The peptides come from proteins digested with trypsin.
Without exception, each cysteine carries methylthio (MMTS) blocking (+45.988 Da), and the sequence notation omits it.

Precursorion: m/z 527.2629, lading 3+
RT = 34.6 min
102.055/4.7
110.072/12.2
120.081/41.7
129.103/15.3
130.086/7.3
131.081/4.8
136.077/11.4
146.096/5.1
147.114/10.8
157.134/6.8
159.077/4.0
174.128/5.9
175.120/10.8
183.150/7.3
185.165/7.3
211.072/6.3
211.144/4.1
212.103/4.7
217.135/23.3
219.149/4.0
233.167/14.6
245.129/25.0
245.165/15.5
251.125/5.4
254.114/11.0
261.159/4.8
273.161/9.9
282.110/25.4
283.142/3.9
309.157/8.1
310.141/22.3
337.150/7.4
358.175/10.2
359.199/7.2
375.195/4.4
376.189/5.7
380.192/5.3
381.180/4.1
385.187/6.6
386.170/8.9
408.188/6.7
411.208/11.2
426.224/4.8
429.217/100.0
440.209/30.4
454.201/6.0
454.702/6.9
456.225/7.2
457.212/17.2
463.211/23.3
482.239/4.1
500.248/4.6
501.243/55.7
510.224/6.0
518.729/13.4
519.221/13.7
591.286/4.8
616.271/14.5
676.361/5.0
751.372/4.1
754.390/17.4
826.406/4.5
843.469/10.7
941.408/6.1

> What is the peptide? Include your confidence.
FLIHNEPIDPNDR
How sure: fairly confident

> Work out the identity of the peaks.
102.055: Imm-E
110.072: Imm-H
120.081: Imm-F
175.120: y1
233.167: a2
251.125: y4++
261.159: b2
426.224: b7++
501.243: y4
616.271: y5
754.390: b6
826.406: y7

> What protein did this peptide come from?
Long-chain-fatty-acid--CoA ligase 3 (FAA3, P39002), residues 199 to 211.

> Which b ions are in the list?
b2, b6 and b7.

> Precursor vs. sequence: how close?
The deviation from the calculated m/z of 527.2670 is -7.7 ppm.

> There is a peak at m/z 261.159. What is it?
Assignment for m/z 261.159: b2, i.e. the first 2 residues (FL), charge 1+.